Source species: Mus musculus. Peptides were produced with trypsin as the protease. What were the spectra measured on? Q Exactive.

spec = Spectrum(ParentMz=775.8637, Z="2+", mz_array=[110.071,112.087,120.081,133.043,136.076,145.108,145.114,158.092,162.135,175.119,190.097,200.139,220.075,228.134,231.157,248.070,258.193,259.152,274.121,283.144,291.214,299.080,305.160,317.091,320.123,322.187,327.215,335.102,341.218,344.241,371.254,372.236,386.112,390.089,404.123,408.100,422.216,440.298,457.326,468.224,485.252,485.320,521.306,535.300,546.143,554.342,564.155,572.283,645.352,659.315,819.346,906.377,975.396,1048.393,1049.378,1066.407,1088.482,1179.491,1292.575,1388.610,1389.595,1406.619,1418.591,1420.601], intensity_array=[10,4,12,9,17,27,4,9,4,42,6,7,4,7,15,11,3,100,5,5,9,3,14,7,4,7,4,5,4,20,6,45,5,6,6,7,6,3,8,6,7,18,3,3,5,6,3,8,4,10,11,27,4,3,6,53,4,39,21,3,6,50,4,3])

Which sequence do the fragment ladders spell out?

With a charge of 2+, the precursor at m/z 775.8637 amounts to 1549.713 Da as a neutral molecule.

From the C-terminus, the y series, with water plus one proton (19.018) as its origin:
y1 175.119: +156.101 = R
y2 322.187: +147.068 = F
y3 485.252: +163.065 = Y
y4 572.283: +87.031 = S
y5 659.315: +87.032 = S
y6 819.346: +160.031 = C(+57.02)
y7 906.377: +87.031 = S
y8 1066.407: +160.030 = C(+57.02)
y9 1179.491: +113.084 = L/I
y10 1292.575: +113.084 = L/I
From the final y ion to the whole peptide (MH+): 258.15 = N with the terminal +144.10

b series read N-terminus first; origin at a proton (1.007):
b1 259.152: +258.145 = N with the terminal +144.10
b2 372.236: +113.084 = L/I
b3 485.320: +113.084 = L/I
b4 645.352: +160.032 = C(+57.02)

Matched peptide: [iTRAQ4plex]-NILC[Carbamidomethyl]SC[Carbamidomethyl]SSYFR. Calculated mass: 1549.714 Da. Note that the steps do not separate L from I.

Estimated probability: 99%
Fragment annotation: {"175.119": "y1 +R", "322.187": "y2 +F", "485.252": "y3 +Y", "572.283": "y4 +S", "659.315": "y5 +S", "819.346": "y6 +C[Carbamidomethyl]", "906.377": "y7 +S", "1066.407": "y8 +C[Carbamidomethyl]", "1179.491": "y9 +L", "1292.575": "y10 +I", "259.152": "b1 +[iTRAQ4plex]-N", "372.236": "b2 +I", "485.320": "b3 +L", "645.352": "b4 +C[Carbamidomethyl]", "158.092": "y1-NH3", "305.160": "y2-NH3", "468.224": "y3-NH3", "1048.393": "y8-H2O", "1049.378": "y8-NH3", "231.157": "a1", "344.241": "a2", "457.326": "a3", "220.075": "internal C[Carbamidomethyl]S-CO", "248.070": "internal C[Carbamidomethyl]S", "274.121": "internal LC[Carbamidomethyl]", "317.091": "internal SC[Carbamidomethyl]S-H2O", "335.102": "internal SC[Carbamidomethyl]S", "390.089": "internal C[Carbamidomethyl]SC[Carbamidomethyl]-H2O", "408.100": "internal C[Carbamidomethyl]SC[Carbamidomethyl]", "112.087": "immonium R-NH3", "120.081": "immonium F", "133.043": "immonium C(cam)", "136.076": "immonium Y", "145.108": "whole tag"}